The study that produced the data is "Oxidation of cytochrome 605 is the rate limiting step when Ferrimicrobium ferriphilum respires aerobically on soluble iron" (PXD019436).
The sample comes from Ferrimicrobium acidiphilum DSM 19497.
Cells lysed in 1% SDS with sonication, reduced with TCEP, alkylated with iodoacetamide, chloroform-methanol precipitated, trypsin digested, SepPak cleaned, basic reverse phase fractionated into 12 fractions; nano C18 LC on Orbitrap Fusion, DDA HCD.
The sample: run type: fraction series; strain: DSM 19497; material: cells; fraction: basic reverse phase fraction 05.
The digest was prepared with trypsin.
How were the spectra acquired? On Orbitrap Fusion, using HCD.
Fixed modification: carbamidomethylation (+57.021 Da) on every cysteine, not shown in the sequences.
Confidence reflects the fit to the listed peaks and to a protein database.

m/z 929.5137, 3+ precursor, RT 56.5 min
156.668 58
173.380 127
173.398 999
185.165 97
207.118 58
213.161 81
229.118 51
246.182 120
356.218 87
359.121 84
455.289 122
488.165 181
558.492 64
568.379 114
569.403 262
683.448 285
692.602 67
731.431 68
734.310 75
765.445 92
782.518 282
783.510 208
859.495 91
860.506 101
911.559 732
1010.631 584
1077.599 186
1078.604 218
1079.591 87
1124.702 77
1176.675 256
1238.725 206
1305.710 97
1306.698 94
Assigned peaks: 246.182 is y2 +VK | 569.403 is y5 +PLI | 683.448 is y6 +N | 782.518 is y7 +V | 911.559 is y8 +E | 1010.631 is y9 +V | 1238.725 is y11 +DL | 213.161 is b2 +VL | 455.289 is b4 +LQ[Deamidated] | 568.379 is b5 +L | 731.431 is b6 +Y | 859.495 is b7 +Q | 1077.599 is b9 +AF | 1176.675 is b10 +V | 1305.710 is b11 +E | 185.165 is a2 | 229.118 is int. VE | 356.218 is int. LLQ[Deamidated] | 359.121 is int. GDAD | 1078.604 is b9 M+1
Shortlist:
1. VLLQ[Deamidated]LYQAFVEGDADLVEVNPLIVK, 0.95
Precursor error: +1.4 ppm
Explained intensity: 64%
Bonds covered: 15 of 24
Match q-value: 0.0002
Protein: Succinate--CoA ligase [ADP-forming] subunit beta (sucC, A0A0D8FTE7)
Position in protein: 172-196
Observed mass: 2785.519 Da